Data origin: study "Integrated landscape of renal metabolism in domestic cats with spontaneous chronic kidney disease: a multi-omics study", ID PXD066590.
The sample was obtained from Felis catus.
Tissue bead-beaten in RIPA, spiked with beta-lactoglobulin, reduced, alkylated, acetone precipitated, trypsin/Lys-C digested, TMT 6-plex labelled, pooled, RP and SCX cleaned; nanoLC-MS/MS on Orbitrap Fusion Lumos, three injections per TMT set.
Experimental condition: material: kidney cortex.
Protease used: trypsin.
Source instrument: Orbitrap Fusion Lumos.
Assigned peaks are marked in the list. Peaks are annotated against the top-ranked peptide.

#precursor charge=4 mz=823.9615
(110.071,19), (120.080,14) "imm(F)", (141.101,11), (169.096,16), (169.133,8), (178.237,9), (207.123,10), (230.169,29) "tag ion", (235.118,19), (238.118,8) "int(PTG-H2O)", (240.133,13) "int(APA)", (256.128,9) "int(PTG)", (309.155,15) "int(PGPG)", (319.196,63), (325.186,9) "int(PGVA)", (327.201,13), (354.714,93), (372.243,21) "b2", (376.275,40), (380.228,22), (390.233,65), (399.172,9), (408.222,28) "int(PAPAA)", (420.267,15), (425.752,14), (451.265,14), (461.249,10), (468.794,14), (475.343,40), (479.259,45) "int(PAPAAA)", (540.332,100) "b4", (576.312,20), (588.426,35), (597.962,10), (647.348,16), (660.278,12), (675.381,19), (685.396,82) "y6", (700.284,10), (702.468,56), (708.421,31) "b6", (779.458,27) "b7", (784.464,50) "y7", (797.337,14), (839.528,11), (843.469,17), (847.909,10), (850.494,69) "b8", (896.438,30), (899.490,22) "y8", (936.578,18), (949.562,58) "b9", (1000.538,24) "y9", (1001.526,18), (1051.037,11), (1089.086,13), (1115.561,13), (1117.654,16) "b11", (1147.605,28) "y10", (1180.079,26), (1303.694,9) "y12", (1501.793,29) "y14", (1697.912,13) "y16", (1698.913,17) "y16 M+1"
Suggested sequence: [TMT6plex]-AAPAPAAAVPAPGPGVAPVPTGVFTDVPVSNIR
ID confidence: probable, 90%
Modified residues: a TMT 6/10/11-plex tag on the N-terminus
Chemical formula: C148[13C]4H243N38[15N]O42
Theoretical neutral mass: 3291.8182 Da
Precursor error: -0.4 ppm
Bonds covered: 15 of 32
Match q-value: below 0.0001
Protein: Acetyltransferase component of pyruvate dehydrogenase complex (DLAT, A0ABI7ZC99)
Residues: 397-429
Observed mass: 3291.817 Da